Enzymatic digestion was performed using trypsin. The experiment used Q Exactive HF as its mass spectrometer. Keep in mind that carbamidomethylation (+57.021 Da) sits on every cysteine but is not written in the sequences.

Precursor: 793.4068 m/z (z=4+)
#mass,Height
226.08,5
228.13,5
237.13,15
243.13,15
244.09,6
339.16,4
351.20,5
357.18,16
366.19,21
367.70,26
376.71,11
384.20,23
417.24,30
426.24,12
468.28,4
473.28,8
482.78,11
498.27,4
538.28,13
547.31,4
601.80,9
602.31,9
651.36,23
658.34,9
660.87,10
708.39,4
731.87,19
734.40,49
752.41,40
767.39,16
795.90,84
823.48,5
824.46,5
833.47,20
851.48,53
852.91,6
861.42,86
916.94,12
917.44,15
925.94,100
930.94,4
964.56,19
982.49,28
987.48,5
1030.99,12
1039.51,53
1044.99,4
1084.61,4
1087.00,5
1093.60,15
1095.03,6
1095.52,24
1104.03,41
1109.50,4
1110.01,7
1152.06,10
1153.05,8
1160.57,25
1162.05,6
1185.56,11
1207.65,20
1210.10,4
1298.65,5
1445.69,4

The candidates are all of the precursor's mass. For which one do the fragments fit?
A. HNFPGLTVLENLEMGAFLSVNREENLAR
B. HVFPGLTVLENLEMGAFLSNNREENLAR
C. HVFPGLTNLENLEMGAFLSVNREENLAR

B, peptide HVFPGLTVLENLEMGAFLSNNREENLAR. The matched b and y ions number 4 for A, 28 for B and 9 for C.

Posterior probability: 99%
Ions assigned:
925.94  y16++
861.42  y15++
795.90  y14++
851.48  b8
1039.51  y18++
734.40  b7-H2O
1104.03  y19++
752.41  b7
417.24  b8-H2O++
982.49  y17++
367.70  b7-H2O++
1160.57  y20++
1095.52  y19-NH3++
651.36  b6
384.20  b3
366.19  y6++
1207.65  b11
833.47  b8-H2O
731.87  y12++
964.56  b9
767.39  y13++
357.18  internal LEN
237.13  b2
243.13  internal LE
917.44  y16-NH3++
1093.60  b10
538.28  b5
426.24  b8++
1030.99  y18-NH3++
916.94  y16-H2O++
1185.56  y10-NH3
482.78  b9++
376.71  b7++
1152.06  y20-NH3++
660.87  b12++
658.34  y11++
601.80  y10++
473.28  y4
244.09  internal EN
1095.03  y19-H2O++
852.91  y15-NH3++
1298.65  y11-NH3
823.48  a8
226.08  internal EN-H2O
228.13  internal NL
1210.10  y21++
468.28  internal PGLTV
547.31  b10++